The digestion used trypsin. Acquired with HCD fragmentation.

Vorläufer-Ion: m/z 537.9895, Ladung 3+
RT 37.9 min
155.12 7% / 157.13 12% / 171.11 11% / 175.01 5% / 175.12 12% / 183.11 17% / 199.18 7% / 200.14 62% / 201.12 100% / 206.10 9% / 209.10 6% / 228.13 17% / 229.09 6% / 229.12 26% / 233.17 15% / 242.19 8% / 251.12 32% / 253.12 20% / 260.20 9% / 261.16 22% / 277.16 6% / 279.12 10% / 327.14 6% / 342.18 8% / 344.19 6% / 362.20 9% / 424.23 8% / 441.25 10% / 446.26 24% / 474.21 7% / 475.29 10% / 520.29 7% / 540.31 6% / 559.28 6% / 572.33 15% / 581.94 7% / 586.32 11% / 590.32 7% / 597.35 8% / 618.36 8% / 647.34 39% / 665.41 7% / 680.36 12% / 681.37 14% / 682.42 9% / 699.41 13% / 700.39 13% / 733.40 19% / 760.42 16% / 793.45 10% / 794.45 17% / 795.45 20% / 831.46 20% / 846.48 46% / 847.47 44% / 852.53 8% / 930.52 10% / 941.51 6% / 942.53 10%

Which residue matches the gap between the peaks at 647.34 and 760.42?
The spacing comes out at 113.08. That corresponds to leucine or isoleucine (L/I), residue mass 113.08.

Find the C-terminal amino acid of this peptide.
Lysine, i.e. K.

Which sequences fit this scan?
LKPPFVVALGDLTNK
Assignment confidence: confident, 99%

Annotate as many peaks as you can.
b2+ (242.19), y2+ (261.16), y3-H2O+ (344.19), y3+ (362.20), y4+ (475.29), y5+ (590.32), y6+ (647.34), b6-NH3+ (665.41), b6+ (682.42), y7+ (760.42), y8+ (831.46), b8+ (852.53), y9+ (930.52)

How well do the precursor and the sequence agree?
Since the calculated m/z is 537.9871, the error works out to +4.4 ppm.

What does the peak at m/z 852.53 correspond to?
Ion: b8+. m/z: 852.53. Corresponds to the first 8 residues (LKPPFVVA), charge 1+.